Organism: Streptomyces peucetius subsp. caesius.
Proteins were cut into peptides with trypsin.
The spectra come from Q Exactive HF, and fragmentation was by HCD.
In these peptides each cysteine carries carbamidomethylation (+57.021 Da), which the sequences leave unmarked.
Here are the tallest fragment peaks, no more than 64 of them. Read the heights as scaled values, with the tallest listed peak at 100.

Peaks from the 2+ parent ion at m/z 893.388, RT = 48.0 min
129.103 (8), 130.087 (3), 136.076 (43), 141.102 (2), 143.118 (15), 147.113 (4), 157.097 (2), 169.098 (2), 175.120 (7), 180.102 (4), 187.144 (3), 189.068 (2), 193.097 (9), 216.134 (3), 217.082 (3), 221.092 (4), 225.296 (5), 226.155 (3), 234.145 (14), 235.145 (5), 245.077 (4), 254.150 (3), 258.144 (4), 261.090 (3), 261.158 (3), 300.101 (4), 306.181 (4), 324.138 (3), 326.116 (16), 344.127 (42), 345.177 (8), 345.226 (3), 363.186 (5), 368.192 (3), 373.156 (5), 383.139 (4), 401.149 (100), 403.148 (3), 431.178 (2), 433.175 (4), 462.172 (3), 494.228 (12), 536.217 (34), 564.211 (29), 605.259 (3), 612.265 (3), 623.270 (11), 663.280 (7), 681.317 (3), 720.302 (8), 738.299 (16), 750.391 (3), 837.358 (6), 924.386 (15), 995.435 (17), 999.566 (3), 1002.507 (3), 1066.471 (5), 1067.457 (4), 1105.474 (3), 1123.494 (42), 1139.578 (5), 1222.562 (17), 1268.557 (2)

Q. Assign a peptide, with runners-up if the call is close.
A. (pyro)-QTMGYVGAASVDEMESK (confident, 99%)

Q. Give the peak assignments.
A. b(4) = 401.149 | Y immonium = 136.076 | y(11) = 1123.494 | b(3) = 344.127 | a(5) = 536.217 | b(5) = 564.211 | y(9) = 995.435 | y(12) = 1222.562 | y(6) = 738.299 | b(3)-H2O = 326.116 | y(2) = 234.145 | y(4) = 494.228 | y(5) = 623.270 | int(GY-CO) = 193.097 | y(3)-H2O = 345.177 | y(1)-H2O = 129.103 | b(7) = 720.302 | b(6) = 663.280 | y(7) = 837.358 | y(10) = 1066.471 | y(3) = 363.186 | a(4) = 373.156 | int(DE) = 245.077 | y(1) = 147.113 | b(4)-H2O = 383.139 | int(ASV) = 258.144 | int(GY) = 221.092 | y(1)-NH3 = 130.087 | y(2)-H2O = 216.134 | int(EM) = 261.090 | y(11)-H2O = 1105.474 | y(5)-H2O = 605.259 | int(ES) = 217.082 | int(SVDE) = 431.178 | int(MG) = 189.068 | int(VG) = 157.097

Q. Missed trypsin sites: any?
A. There are none.